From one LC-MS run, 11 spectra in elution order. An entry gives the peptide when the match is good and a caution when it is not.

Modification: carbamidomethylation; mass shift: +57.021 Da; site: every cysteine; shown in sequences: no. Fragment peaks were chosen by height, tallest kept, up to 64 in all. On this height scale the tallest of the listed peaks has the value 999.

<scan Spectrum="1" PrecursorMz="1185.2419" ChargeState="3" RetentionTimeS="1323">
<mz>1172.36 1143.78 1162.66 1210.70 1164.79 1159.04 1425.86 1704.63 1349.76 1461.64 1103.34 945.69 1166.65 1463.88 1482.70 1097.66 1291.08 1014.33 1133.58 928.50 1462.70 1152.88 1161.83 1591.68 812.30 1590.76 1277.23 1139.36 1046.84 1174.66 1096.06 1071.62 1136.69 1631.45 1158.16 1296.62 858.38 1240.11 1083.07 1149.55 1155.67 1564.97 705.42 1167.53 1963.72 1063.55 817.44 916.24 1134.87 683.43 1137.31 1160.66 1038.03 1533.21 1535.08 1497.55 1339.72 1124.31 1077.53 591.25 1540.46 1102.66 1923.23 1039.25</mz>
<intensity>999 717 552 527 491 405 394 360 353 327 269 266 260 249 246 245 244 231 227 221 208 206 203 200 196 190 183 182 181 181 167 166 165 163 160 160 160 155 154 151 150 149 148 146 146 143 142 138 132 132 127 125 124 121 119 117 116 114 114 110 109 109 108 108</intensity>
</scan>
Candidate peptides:
#1 EVPVTTGTETDFAIEISGDQ(+0.98)LTDGMQIITDIDK (tentative)
#2 EVPVTTGTETDFAIEISGDQLTDGMQIITDIDK picked at isotope +1 (speculative)
#3 EVPVTTGTETDFAIEISGDQLTDGMQ(+0.98)IITDIDK (speculative)
Identified fragments for the first candidate: 591.25 y5, 817.44 y7, 928.50 y8-17, 945.69 y8, 1046.84 y19^2+ or b20^2+, 1103.34 b21^2+ or y20^2+, 1133.58 y10, 1139.36 y21^2+, 1210.70 b23^2+, 1349.76 y12, 1425.86 b27^2+, 1461.64 b14, 1482.70 b28^2+, 1533.21 b29^2+, 1590.76 b15, 1704.63 b32^2+

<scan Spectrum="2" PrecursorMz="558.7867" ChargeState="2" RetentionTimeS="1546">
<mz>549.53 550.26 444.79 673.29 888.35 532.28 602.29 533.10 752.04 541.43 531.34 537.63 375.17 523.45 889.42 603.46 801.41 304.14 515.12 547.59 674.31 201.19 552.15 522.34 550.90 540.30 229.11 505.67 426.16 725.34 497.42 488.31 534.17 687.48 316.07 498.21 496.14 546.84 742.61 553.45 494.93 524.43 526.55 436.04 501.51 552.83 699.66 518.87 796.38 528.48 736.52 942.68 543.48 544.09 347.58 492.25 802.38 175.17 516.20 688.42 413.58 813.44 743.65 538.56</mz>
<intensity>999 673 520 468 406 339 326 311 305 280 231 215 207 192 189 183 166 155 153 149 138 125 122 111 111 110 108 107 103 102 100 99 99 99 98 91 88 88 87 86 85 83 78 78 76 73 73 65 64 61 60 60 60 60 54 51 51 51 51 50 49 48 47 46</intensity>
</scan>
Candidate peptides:
#1 N(+0.98)LSQANLAER (firm)
Theoretical neutral mass: 1115.5571 Da
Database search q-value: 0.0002
Identified fragments: 175.17 y1, 201.19 a2, 229.11 b2, 304.14 y2, 316.07 b3, 375.17 y3, 426.16 b4-18, 444.79 y8^2+, 488.31 y4, 492.25 y9-18^2+, 515.12 b5, 516.20 b5 isotope, 549.53 precursor-18^2+, 602.29 y5, 673.29 y6, 674.31 y6 isotope, 725.34 b7-17, 796.38 b8-17, 801.41 y7, 802.38 y7 isotope, 813.44 b8, 888.35 y8, 889.42 y8 isotope

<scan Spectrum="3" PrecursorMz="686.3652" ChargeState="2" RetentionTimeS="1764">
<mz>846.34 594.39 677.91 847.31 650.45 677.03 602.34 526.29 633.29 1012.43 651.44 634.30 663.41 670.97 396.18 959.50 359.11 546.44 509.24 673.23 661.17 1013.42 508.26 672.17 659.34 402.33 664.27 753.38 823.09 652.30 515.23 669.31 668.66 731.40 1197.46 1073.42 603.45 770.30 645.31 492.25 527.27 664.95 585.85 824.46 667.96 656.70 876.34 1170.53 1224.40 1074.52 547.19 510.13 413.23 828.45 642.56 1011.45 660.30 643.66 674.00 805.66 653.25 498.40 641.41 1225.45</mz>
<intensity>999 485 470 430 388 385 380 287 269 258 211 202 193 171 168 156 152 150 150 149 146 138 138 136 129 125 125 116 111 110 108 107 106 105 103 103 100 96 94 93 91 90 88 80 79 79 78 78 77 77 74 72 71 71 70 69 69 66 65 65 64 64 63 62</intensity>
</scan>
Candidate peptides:
#1 ALNNLN(+0.98)ESLGGLR (firm)
Theoretical neutral mass: 1370.7154 Da
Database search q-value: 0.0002
Identified fragments: 396.18 b4-17, 402.33 y4, 413.23 b4, 508.26 b5-18, 509.24 b5-17, 515.23 y5, 526.29 b5, 527.27 b5 isotope, 594.39 y11^2+, 602.34 y6, 603.45 y6 isotope, 641.41 b6, 677.03 precursor-18^2+, 731.40 y7, 753.38 b7-17, 770.30 b7, 828.45 y8-18, 846.34 y8, 847.31 y8 isotope, 959.50 y9, 1073.42 y10, 1074.52 y10 isotope, 1170.53 y11-17, 1197.46 b12

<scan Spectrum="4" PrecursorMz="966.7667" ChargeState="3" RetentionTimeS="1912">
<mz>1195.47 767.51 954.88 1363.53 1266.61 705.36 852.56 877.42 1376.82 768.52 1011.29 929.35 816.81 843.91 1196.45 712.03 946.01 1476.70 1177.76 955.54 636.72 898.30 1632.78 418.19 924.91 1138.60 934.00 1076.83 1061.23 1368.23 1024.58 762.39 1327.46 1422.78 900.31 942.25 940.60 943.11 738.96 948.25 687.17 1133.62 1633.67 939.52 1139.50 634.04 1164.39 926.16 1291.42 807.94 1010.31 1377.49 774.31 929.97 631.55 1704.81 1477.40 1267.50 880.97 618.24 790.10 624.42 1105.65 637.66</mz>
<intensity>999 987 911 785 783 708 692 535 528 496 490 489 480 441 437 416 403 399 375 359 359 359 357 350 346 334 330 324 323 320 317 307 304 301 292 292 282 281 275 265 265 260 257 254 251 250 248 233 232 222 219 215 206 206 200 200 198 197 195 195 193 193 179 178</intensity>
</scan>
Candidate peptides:
#1 QMLTQDGDNTCVIGVAGNFDDTQN(+0.98)GVK (good)
Theoretical neutral mass: 2897.2808 Da
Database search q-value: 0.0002
Identified fragments: 418.19 y4, 634.04 y12^2+, 712.03 y14^2+, 738.96 b13^2+, 762.39 y7, 767.51 b14^2+, 774.31 b7, 807.94 b15-18^2+, 816.81 b15^2+, 852.56 b16^2+, 877.42 y8, 880.97 b17^2+, 898.30 y17^2+, 939.52 y18-18^2+, 948.25 y18^2+, 1011.29 b19^2+, 1024.58 y9, 1138.60 y10, 1139.50 y10 isotope, 1195.47 y11, 1196.45 y11 isotope, 1266.61 y12, 1267.50 y12 isotope, 1327.46 b25^2+, 1363.53 b12, 1376.82 b26^2+, 1422.78 y14, 1476.70 b13, 1632.78 b15, 1633.67 b15 isotope

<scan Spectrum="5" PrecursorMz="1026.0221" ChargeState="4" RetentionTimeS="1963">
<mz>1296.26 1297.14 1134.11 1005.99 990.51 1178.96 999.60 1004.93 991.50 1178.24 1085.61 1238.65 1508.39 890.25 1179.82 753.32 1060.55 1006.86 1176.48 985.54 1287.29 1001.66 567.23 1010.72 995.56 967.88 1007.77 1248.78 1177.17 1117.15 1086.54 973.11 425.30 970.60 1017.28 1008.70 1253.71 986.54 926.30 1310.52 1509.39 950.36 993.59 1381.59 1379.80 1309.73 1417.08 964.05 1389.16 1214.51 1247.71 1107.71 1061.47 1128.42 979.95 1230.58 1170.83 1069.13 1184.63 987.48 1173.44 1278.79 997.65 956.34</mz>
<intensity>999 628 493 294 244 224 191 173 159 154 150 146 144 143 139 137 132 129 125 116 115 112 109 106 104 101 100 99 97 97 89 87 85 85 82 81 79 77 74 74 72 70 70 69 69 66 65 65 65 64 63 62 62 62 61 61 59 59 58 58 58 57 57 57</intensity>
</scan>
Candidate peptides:
#1 TMGVAIKPSTVPAAGKPGFELAEDEMEIGIGIHGEPGTHR picked at isotope +1 (firm)
Theoretical neutral mass: 4099.0507 Da
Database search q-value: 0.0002
Identified fragments: 567.23 y5, 753.32 y7, 890.25 y8, 970.60 b20^2+, 985.54 y9-18, 1005.99 y29^3+, 1060.55 y10, 1061.47 y10 isotope, 1085.61 b11, 1086.54 b11 isotope, 1134.11 y33^3+, 1173.44 y11, 1184.63 b24^2+, 1230.58 y12, 1247.71 y23^2+, 1253.71 b13, 1287.29 y24-18^2+, 1296.26 y24^2+, 1381.59 b15, 1389.16 y26^2+, 1508.39 y29^2+

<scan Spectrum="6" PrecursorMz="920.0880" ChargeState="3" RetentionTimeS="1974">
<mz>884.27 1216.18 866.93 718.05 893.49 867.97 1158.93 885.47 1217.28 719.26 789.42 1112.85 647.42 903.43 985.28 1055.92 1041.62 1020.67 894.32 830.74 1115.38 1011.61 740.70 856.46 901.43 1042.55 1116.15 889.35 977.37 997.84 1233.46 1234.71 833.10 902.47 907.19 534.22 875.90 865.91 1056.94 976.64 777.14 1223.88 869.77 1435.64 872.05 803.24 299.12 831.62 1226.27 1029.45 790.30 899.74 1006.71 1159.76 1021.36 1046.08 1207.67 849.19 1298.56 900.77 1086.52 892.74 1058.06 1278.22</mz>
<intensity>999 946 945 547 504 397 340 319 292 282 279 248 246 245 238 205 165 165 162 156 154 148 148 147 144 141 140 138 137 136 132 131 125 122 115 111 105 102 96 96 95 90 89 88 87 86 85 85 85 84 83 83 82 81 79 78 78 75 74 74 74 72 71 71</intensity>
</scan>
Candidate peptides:
#1 YYDSFEEYGELKESDLAALNESGK picked at isotope +1 (firm)
Theoretical neutral mass: 2756.2341 Da
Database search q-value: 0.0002
Identified fragments: 299.12 a2, 534.22 y5, 647.42 y6, 718.05 y7, 789.42 y8, 790.30 y8 isotope, 830.74 y16^2+, 977.37 y18^2+, 985.28 b16^2+, 1011.61 b17-18^2+, 1020.67 b17^2+, 1041.62 y19^2+, 1055.92 b18^2+, 1086.52 y11-18, 1112.85 b19^2+, 1115.38 y20^2+, 1158.93 y21^2+, 1216.18 y22^2+, 1233.46 y12

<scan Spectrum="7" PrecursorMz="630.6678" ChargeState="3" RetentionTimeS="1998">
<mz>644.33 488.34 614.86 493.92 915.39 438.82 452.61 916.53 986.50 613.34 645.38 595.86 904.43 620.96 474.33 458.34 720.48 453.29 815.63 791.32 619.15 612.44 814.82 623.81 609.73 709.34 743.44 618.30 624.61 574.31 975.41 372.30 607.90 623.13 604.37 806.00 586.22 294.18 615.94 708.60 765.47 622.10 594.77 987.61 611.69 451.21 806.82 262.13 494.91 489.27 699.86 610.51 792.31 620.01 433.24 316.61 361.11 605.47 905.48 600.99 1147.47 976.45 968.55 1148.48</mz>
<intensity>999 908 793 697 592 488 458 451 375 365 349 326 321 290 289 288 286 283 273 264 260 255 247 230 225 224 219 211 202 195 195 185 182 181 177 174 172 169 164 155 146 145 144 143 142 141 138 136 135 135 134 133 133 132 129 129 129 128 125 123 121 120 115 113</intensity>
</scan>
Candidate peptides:
#1 YTVSPQDIAN(+0.98)GVGILVDK (firm)
Theoretical neutral mass: 1888.9782 Da
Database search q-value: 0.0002
Identified fragments: 262.13 y2, 294.18 y5^2+, 361.11 y3, 372.30 y7^2+, 451.21 b4, 458.34 y9^2+, 474.33 y4, 488.34 b9^2+, 493.92 y10^2+, 574.31 b11^2+, 607.90 y12^2+, 614.86 b12-18^2+, 623.81 b12^2+, 644.33 y6, 645.38 y6 isotope, 699.86 b14-18^2+, 709.34 b14^2+, 720.48 y14^2+, 743.44 y7, 765.47 b15^2+, 791.32 b7, 792.31 b7 isotope, 806.00 b16-18^2+, 814.82 b16^2+, 904.43 b8, 905.48 b8 isotope, 915.39 y9, 968.55 y10-18, 975.41 b9, 976.45 b9 isotope, 986.50 y10, 987.61 y10 isotope, 1147.47 b11

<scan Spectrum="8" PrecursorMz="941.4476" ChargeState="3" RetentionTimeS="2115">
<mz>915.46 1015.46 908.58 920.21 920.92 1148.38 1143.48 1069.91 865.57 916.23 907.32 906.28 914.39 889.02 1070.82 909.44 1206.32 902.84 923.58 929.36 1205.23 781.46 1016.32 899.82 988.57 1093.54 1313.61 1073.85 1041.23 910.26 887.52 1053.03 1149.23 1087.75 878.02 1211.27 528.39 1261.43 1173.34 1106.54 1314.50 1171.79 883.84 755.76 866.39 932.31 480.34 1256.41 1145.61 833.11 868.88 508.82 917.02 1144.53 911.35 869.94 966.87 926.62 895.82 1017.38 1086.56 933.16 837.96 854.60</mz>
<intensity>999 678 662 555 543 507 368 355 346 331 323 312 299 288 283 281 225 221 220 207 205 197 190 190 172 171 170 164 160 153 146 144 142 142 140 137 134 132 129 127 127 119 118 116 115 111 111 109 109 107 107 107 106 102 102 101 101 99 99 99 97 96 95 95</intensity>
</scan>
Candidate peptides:
#1 VPDTN(+0.98)GVYM(+15.99)VPAFTGLGAPHWDAYAR (good)
Theoretical neutral mass: 2821.3170 Da
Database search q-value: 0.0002
Identified fragments: 480.34 y4, 528.39 b5, 781.46 y6 or y14^2+, 837.96 y23^3+, 865.57 y16^2+, 868.88 b17^2+, 908.58 y25^3+, 988.57 y18^2+, 1015.46 y8, 1016.32 y8 isotope, 1069.91 y19^2+, 1086.56 y9, 1093.54 b10, 1143.48 y10, 1144.53 y10 isotope, 1148.38 y21^2+, 1256.41 y23^2+ or y11, 1261.43 b12, 1313.61 y12 or y24^2+

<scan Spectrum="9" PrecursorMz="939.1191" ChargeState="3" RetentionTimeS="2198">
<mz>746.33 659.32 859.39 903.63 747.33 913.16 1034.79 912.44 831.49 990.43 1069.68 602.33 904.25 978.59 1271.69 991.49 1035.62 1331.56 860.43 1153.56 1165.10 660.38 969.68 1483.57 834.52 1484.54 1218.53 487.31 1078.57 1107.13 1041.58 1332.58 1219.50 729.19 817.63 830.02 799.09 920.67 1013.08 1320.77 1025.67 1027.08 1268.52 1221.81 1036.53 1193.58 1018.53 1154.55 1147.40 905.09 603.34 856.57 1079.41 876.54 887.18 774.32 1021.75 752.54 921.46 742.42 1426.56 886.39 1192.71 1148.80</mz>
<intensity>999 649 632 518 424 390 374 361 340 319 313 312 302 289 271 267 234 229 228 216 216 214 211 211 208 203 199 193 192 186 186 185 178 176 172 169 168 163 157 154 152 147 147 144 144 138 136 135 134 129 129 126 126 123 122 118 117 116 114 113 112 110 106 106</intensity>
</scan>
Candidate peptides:
#1 IDKEGWFAAEAIGGTDYMLSGN(+0.98)GGVVR picked at isotope +1 (good)
Theoretical neutral mass: 2813.3330 Da
Identified fragments: 487.31 y5, 602.33 y6, 603.34 y6 isotope, 659.32 y7, 660.38 y7 isotope, 742.42 y15^2+, 746.33 y8, 747.33 y8 isotope, 774.32 b15^2+, 799.09 y16^2+, 831.49 b16^2+, 834.52 y17^2+, 859.39 y9, 860.43 y9 isotope, 913.16 b17^2+, 978.59 b18^2+, 990.43 y10, 1018.53 b9, 1034.79 b19^2+, 1069.68 b20-18^2+, 1078.57 b20^2+, 1107.13 b21^2+, 1147.40 b10, 1153.56 y11, 1154.55 y11 isotope, 1165.10 y23^2+, 1218.53 b11, 1219.50 b11 isotope, 1221.81 b24^2+, 1268.52 y12, 1320.77 b26^2+, 1331.56 b12, 1332.58 b12 isotope, 1426.56 y14, 1483.57 y15, 1484.54 y15 isotope

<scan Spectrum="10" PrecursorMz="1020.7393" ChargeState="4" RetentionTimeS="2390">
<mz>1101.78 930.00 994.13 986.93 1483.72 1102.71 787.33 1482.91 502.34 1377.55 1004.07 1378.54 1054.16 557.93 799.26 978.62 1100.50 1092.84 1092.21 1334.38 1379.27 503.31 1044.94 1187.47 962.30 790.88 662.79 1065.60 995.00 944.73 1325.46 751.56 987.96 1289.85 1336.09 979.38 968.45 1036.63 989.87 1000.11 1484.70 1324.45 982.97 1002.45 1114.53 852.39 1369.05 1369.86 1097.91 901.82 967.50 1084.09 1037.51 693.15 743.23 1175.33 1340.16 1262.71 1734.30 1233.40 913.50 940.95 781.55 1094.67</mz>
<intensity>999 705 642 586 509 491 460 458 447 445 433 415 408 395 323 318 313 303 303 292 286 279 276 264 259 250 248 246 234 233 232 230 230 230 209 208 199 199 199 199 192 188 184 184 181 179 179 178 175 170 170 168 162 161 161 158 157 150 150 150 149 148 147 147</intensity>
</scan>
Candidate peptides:
#1 N(+0.98)GQLACIVDKETATIDYLTICDDGSPLPMVGDLPEKE picked at isotope +1 (tentative)
#2 NGQLACIVDKETATIDYLTICDDGSPLPMVGDLPEKE picked at isotope +2 (speculative)
The 1 Da shift has two readings: isotope or deamidation.
Identified fragments for the first candidate: 502.34 y4, 557.93 y10^2+, 662.79 y12^2+, 787.33 y7, 930.00 y17^2+, 986.93 y18^2+, 1004.07 b18^2+, 1100.50 b10, 1114.53 y10, 1175.33 y21^2+, 1324.45 y12, 1369.05 b25-18^2+, 1482.91 b27^2+

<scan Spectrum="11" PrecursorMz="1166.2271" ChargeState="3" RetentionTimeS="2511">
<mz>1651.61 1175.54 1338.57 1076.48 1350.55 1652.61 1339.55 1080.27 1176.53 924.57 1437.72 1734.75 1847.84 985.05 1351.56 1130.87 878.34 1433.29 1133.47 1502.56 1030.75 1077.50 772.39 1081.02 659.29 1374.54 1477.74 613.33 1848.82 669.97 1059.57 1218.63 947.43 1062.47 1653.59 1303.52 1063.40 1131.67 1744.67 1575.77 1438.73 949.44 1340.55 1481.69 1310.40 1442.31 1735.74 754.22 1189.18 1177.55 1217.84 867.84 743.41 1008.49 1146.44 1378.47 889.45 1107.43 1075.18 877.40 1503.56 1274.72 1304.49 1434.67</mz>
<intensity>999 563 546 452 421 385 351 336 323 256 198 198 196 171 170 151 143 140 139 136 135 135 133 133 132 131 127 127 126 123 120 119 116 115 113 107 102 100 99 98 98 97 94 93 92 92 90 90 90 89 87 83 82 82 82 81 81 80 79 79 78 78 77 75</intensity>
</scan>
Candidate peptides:
#1 FN(+0.98)GTNTELALANAYYVGCVVYPEAFADVDIAK (fair)
#2 FNGTN(+0.98)TELALANAYYVGCVVYPEAFADVDIAK (speculative)
Same sequence; the site is what is uncertain.
Identified fragments for the first candidate: 669.97 y12^2+, 877.40 y16^2+, 878.34 b8 or y8, 949.44 y9, 1008.49 y18^2+, 1030.75 b19^2+, 1062.47 b10, 1080.27 b20^2+, 1133.47 b11, 1175.54 y11, 1176.53 y11 isotope, 1310.40 y24^2+ or b24^2+, 1338.57 y12, 1339.55 y12 isotope, 1374.54 b25-18^2+, 1437.72 y13, 1438.73 y13 isotope, 1481.69 b14 or y27^2+

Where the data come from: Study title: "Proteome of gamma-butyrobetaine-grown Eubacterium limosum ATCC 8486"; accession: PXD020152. Sampled organism(s): Eubacterium limosum. Recorded for this sample: strain: ATCC 8486; genome: CP019962.1; material: cells; treatment: gamma-butyrobetaine as growth substrate; dose: 50 mM; medium: defined anaerobic low salt medium. The peptides result from digestion with trypsin. These spectra were measured on Orbitrap Fusion. Fragment m/z values are accurate only to about 0.5.